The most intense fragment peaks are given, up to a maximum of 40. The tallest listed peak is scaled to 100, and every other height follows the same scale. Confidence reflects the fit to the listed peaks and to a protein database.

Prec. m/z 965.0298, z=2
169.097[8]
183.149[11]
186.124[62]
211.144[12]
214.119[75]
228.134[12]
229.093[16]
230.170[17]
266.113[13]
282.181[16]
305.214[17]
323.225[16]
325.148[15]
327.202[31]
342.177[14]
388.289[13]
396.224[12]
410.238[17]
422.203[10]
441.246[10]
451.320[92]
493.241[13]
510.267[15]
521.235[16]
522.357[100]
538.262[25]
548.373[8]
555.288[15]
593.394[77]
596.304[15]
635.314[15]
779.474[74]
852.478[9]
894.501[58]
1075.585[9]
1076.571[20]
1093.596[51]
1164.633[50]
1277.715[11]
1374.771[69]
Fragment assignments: 451.32 [y1], 522.36 [y2], 593.39 [y3], 779.47 [y4], 894.50 [y5], 1093.60 [y7], 1164.63 [y8], 1277.72 [y9], 1374.77 [y10], 214.12 [b2], 327.20 [b3], 441.25 [b4], 555.29 [b5], 1075.59 [y7-H2O], 1076.57 [y7-NH3], 538.26 [b5-NH3], 635.31 [b6-NH3], 186.12 [a2], 183.15 [int. PL-CO], 211.14 [int. PL], 228.13 [int. IN], 229.09 [int. NN], 282.18 [int. PLA], 342.18 [int. INN], 396.22 [int. NPLA], 410.24 [int. PLAQ], 596.30 [int. PLAQAD], 305.21 [cleaved tag]
Proposed peptide: NVINNPLAQADWAAK[+304.2071]
Confidence in the match: 99%
Modifications: a TMTpro tag on K15 | Formula: C80[13C]7H138N22[15N]2O25 | Monoisotopic mass: 1928.0441 Da | Precursor mass error: +0.5 ppm | Matched intensity: 87% | Cleavages seen: 12 of 14 | Organism: Python bivittatus | Precursor neutral mass: 1928.045 Da | Order taken from the database: N1-V2, Q9-A10

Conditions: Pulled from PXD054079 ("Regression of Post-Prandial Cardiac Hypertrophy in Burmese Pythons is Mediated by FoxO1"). Organism of origin: Python bivittatus. The sample: material: heart ventricle tissue; mixed: pooled feeding timepoints (TMT multiplex). The protein sample was treated with trypsin for digestion. The instrument used was Q Exactive HF-X. Fragment m/z values are singly charged equivalents where a charge could be assigned, and as recorded otherwise.